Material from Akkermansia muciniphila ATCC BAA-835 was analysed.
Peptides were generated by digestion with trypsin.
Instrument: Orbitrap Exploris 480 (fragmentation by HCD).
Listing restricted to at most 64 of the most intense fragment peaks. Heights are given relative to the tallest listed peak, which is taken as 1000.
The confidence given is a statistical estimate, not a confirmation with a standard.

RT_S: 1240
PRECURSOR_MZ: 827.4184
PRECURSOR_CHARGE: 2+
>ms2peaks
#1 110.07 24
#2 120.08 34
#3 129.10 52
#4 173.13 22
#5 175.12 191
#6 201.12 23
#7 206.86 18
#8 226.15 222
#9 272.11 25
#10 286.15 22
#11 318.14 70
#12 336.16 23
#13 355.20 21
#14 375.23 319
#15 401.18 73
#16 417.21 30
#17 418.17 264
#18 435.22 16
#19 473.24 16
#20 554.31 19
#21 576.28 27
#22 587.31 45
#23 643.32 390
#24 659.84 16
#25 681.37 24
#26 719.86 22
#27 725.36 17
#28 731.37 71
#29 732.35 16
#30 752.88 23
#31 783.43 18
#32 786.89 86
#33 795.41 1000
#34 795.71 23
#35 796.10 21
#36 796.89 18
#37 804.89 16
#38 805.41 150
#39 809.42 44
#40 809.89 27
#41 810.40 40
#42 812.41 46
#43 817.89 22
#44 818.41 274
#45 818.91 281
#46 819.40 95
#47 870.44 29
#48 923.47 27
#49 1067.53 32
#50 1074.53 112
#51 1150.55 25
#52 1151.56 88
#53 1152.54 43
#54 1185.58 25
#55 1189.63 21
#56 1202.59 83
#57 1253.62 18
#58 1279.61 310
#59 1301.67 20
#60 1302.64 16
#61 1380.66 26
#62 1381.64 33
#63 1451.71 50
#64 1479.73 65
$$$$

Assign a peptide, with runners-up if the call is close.
FSTVQGFRGSPDTVR - 0.99

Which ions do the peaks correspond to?
175.12 -> y(1); 375.23 -> y(3); 587.31 -> y(5); 731.37 -> y(7); 659.84 -> y(12)^2; 336.16 -> b(3); 435.22 -> b(4); 923.47 -> b(8); 1067.53 -> b(10); 1279.61 -> b(12); 1380.66 -> b(13); 1479.73 -> b(14); 473.24 -> y(4)-NH3; 870.44 -> y(8)-NH3; 1074.53 -> y(10)-NH3; 1202.59 -> y(11)-NH3; 1301.67 -> y(12)-NH3; 318.14 -> b(3)-H2O; 417.21 -> b(4)-H2O; 818.41 -> precursor-H2O^2; 818.91 -> precursor-NH3^2; 120.08 -> imm(F)

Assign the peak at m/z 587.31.
Assignment for m/z 587.31: y(5), i.e. the last 5 residues (PDTVR), charge 1+.